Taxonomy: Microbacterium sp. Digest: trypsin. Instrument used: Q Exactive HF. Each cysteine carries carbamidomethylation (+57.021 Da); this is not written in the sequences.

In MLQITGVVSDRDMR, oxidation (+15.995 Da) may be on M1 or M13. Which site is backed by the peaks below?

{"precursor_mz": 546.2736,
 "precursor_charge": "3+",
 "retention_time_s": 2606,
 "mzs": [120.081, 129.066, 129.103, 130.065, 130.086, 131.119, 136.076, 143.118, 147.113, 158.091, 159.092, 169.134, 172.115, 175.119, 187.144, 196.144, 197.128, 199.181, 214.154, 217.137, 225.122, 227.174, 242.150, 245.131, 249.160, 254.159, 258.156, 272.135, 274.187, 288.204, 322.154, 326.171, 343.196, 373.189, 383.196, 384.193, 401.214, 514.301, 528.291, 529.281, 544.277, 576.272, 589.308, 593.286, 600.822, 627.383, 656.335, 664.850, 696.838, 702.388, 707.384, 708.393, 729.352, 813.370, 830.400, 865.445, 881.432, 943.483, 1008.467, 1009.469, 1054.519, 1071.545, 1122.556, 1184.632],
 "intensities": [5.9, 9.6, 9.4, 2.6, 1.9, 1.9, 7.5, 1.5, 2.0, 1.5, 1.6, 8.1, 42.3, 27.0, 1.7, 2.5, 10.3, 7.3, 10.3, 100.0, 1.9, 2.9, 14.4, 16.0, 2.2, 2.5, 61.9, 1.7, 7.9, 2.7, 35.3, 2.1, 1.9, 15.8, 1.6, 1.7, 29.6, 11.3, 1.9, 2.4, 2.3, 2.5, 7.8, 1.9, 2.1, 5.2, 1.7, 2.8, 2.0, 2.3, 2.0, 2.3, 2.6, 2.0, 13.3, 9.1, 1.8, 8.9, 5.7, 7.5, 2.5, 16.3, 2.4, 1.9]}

The modification is on M13: MLQITGVVSDRDM[Oxidation]R. The ion evidence from b2 at 245.131, y2 at 322.154 and b3 at 373.189 matches a modified M13 and not a modification on M1.

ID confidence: 90%
Fragment ions: 158.09 -> y1-17 | 175.12 -> y1 | 217.14 -> a2 | 245.13 -> b2 | 258.16 -> y2-64 | 322.15 -> y2 | 343.20 -> QIT internal | 373.19 -> b3 | 529.28 -> y4-64 | 544.28 -> y10-64(2+) | 576.27 -> y10(2+) | 593.29 -> y4 | 600.82 -> b11(2+) | 664.85 -> y12-64(2+) | 696.84 -> y12(2+)
Likely co-fragmented peptide: GAPRPVEADDLLPER (3+, m/z 545.62): 129.07 -> b2 | 401.21 -> y3 | 514.30 -> y4 | 627.38 -> y5 | 707.38 -> b7 | 1008.47 -> b10